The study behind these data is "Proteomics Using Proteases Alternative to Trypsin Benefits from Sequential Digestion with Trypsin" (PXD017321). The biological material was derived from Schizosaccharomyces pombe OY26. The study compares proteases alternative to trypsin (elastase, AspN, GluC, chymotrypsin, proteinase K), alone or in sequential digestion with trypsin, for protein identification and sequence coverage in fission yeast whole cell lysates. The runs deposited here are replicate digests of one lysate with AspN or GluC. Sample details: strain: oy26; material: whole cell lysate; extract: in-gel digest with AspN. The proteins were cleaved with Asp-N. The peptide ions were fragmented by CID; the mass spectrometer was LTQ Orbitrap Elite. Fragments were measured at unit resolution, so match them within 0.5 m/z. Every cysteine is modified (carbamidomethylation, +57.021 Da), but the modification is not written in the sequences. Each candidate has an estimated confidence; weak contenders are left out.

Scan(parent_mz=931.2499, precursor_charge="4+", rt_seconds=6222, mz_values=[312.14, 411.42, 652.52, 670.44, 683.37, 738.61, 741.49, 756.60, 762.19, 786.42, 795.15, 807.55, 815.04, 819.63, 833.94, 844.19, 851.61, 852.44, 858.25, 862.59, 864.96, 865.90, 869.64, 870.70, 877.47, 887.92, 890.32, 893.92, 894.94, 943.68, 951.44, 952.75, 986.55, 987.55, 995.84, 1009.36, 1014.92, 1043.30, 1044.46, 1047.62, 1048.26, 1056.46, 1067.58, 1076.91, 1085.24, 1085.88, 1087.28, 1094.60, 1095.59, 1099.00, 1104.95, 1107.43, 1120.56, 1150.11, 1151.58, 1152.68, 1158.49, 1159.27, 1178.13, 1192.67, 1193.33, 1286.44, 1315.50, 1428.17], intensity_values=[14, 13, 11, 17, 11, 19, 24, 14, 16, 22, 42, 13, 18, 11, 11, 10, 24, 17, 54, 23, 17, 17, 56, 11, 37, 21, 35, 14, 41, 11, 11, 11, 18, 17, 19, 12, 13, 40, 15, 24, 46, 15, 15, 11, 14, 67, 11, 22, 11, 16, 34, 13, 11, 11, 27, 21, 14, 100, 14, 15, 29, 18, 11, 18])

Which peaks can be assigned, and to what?
312.14 b3-H2O, 670.44 b6, 741.49 b7, 795.15 b14 2+, 819.63 y16 2+, 851.61 b8-H2O or b15 2+, 858.25 b24 3+, 869.64 b8, 870.70 b8 isotope, 986.55 b18 2+, 995.84 b28 3+, 1014.92 b29 3+, 1043.30 b19 2+, 1067.58 y21 2+ or b10, 1094.60 y10, 1095.59 y10 isotope, 1107.43 b20 2+, 1151.58 y11, 1152.68 y11 isotope, 1178.13 b22 2+, 1192.67 b34 3+, 1286.44 b24 2+

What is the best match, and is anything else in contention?
DLTVKLAKPTNYEDIKAAIKAASEGPMKGVLGYTE (high)

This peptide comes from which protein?
Glyceraldehyde-3-phosphate dehydrogenase 2 (gpd3, O43026), residues 244 to 278; number of other genes with the same peptide: 1.

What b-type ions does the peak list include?
b6, b7, b8, b14, b18, b19, b20, b22, b24, b28, b29 and b34.

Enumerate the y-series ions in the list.
y10, y11 and y16.